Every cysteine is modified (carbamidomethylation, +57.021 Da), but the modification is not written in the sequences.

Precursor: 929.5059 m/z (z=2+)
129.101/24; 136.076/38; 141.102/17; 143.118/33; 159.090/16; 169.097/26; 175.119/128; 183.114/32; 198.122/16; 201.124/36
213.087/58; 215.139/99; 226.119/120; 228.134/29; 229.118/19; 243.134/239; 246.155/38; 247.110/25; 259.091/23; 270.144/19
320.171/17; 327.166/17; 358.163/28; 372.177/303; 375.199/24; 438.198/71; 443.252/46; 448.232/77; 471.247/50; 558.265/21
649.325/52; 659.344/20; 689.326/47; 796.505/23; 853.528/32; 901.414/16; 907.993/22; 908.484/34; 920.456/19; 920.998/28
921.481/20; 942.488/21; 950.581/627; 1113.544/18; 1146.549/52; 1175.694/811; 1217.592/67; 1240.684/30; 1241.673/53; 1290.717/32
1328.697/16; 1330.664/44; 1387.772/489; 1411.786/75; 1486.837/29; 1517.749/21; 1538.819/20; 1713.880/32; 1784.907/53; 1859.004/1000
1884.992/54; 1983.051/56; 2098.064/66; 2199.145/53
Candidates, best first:
  LEEVPDPQPGPGQLLLR (0.99)
Modified residues: none; Monoisotopic mass: 1856.9996 Da; Precursor error: -1.3 ppm; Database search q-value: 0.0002
Ion assignments: y1 (175.119); y7 (796.505); y8 (853.528); y9 (950.581); y11 (1175.694); y12 (1290.717); y13 (1387.772); y14 (1486.837); b2 (243.134); b3 (372.177); b4 (471.247); a2 (215.139); a4 (443.252); precursor-NH3^2 (920.998); int. PQ-CO (198.122); int. EV-CO (201.124); int. PD (213.087); int. PQ (226.119); int. EV (229.118); int. EE (259.091); int. EEV (358.163); int. PDPQ (438.198)

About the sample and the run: organism=Streptomyces rimosus subsp. rimosus. Experimental condition: material: cells. The protease used was trypsin. Tandem mass spectra were obtained on Q Exactive HF. The software merged each recognised isotope cluster into one peak at charge 1.